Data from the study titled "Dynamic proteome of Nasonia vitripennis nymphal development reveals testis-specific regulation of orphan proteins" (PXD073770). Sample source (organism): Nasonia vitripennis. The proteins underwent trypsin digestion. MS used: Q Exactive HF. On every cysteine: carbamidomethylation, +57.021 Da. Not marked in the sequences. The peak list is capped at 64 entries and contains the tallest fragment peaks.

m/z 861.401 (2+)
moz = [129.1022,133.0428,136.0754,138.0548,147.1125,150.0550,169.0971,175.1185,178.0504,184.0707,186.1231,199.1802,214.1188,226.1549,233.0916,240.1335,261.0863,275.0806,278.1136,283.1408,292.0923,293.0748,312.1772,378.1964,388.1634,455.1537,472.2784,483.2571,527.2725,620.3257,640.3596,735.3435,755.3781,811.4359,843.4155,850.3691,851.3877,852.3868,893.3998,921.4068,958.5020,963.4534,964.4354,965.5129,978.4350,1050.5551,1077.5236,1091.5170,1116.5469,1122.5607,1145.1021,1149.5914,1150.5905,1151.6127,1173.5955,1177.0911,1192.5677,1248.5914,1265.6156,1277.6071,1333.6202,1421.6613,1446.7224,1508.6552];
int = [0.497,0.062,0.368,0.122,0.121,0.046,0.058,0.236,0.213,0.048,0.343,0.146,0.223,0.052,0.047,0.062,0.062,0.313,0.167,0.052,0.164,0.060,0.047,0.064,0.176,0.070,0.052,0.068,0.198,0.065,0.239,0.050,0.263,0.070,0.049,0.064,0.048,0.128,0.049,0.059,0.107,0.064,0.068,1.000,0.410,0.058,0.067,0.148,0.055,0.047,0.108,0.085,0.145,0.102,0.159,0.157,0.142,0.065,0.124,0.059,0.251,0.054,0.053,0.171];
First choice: NVSNDTLGADDLESGSK (0.90)
Molecular formula: C68H112N20O32; Monoisotopic mass: 1720.7752 Da; Matched intensity: 29%; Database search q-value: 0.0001; Protein: Protein phosphatase methylesterase 1 (116415689, A0A7M7QTY1); Location: 226-242
Peaks accounted for:
129.1022,y1-H2O
147.1125,y1
186.1231,a2
214.1188,b2
283.1408,b3-H2O
378.1964,y4
620.3257,y6
735.3435,y7
850.3691,y8
852.3868,precursor-H2O^2
921.4068,y9
978.4350,y10
1091.5170,y11
1192.5677,y12
1421.6613,y14
1508.6552,y15